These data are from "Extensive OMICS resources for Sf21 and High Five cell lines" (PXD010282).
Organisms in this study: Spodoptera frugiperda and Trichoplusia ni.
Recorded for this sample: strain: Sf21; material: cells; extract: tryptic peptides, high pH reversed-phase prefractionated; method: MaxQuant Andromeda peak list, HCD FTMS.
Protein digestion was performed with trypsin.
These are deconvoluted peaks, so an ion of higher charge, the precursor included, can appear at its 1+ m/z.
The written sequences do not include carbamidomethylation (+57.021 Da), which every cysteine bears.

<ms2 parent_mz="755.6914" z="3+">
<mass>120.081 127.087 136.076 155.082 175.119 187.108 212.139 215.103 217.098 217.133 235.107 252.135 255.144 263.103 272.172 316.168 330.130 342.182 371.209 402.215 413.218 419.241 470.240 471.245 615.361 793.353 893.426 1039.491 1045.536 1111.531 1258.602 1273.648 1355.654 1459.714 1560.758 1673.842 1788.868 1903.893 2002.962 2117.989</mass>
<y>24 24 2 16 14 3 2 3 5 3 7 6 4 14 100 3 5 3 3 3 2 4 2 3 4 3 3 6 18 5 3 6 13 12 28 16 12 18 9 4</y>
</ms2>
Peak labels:
| m/z | ion |
|---|---|
| 175.12 | y1 +R |
| 419.24 | y3 +PF |
| 615.36 | y5 +PV |
| 1045.54 | y8 +CNR |
| 1273.65 | y10 +LD |
| 1459.71 | y12 +GE |
| 1560.76 | y13 +T |
| 1673.84 | y14 +I |
| 1788.87 | y15 +D |
| 1903.89 | y16 +D |
| 2002.96 | y17 +V |
| 2117.99 | y18 +D |
| 263.10 | b2 +FD |
| 402.22 | y3-NH3 |
| 235.11 | a2 |
| 187.11 | int. DV-CO |
| 215.10 | int. DV |
| 330.13 | int. DVD |
| 120.08 | imm F |
Proposed peptides:
1. FDVDDITGELDCNRPVPFR, probability 0.95
Monoisotopic mass: 2264.0532 Da | Precursor error: -0.4 ppm | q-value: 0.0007 | Neutral mass: 2264.052 Da | Residues whose order the peaks leave open: G8-E9, L10-D11, C12-R14, P15-V16, P17-F18